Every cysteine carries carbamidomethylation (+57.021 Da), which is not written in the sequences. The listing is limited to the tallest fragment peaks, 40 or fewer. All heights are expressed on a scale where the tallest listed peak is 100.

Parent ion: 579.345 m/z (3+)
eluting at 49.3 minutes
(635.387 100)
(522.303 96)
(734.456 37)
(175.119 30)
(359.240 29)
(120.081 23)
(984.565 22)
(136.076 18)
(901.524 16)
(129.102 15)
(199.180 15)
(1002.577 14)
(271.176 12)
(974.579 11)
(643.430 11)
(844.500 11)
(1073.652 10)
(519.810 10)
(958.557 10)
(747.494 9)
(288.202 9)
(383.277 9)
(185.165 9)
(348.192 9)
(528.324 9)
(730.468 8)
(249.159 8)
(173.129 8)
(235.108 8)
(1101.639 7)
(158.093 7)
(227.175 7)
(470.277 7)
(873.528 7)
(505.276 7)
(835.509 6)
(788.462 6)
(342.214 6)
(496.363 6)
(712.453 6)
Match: LIRLFSNGTVLYALR, probability 99%
Mods: none
Formula: C81H134N22O20
Share of listed intensity explained: 86%
Annotation: imm(F) = 120.08; imm(Y) = 136.08; y1-NH3 = 158.09; y1 = 175.12; a2 = 199.18; b2 = 227.18; int FS = 235.11; y2-NH3 = 271.18; y2 = 288.20; y3-NH3 = 342.21; int LFS = 348.19; y3 = 359.24; b3 = 383.28; b4 = 496.36; y4-NH3 = 505.28; y4 = 522.30; y5 = 635.39; b5 = 643.43; b6-H2O = 712.45; b6 = 730.47; y6 = 734.46; y7 = 835.51; b7 = 844.50; a8 = 873.53; b8 = 901.52; a9 = 974.58; b9-H2O = 984.57; b9 = 1002.58; a10 = 1073.65; b10 = 1101.64

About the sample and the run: The sample: run type: standard. Ions fragmented via HCD. The peptides are synthetic standards.